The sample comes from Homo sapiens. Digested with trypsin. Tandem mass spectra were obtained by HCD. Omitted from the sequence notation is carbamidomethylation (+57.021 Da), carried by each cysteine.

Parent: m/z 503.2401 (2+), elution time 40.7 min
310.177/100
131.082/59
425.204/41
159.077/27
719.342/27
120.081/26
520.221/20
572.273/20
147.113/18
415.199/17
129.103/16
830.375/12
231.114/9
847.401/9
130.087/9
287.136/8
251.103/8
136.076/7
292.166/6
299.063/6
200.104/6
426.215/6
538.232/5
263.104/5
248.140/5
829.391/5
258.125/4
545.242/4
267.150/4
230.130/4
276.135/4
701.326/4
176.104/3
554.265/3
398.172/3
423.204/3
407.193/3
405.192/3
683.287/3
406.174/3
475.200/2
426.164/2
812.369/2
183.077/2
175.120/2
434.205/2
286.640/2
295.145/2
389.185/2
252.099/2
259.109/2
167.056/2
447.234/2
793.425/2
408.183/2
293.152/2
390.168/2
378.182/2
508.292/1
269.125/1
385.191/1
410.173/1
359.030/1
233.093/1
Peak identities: 147.11: y1 +K, 310.18: y2 +Y, 425.20: y3 +N[Deamidated], 572.27: y4 +F, 286.64: y4²⁺, 719.34: y5 +F, 847.40: y6 +Q, 159.08: b2 +SA, 287.14: b3 +Q, 434.21: b4 +F, 129.10: y1-H2O, 130.09: y1-NH3, 292.17: y2-H2O, 293.15: y2-NH3, 407.19: y3-H2O, 554.27: y4-H2O, 830.38: y6-NH3, 269.13: b3-H2O, 131.08: a2, 200.10: internal-AQ, 248.14: internal-QF-CO, 263.10: internal-FN[Deamidated], 267.15: internal-FF-CO, 276.14: internal-QF, 295.15: internal-FF, 410.17: internal-FFN[Deamidated], 423.20: internal-QFF, 426.16: internal-FN[Deamidated]Y, 538.23: internal-QFFN[Deamidated], 120.08: imm. F, 136.08: imm. Y
Top hit: SAQFFN[Deamidated]YK (confident, 99%)
Mods: deamidation on N6; Explained intensity: 77%; Bonds covered: 6 of 7; Order not fixed by the main ion series: S1-A2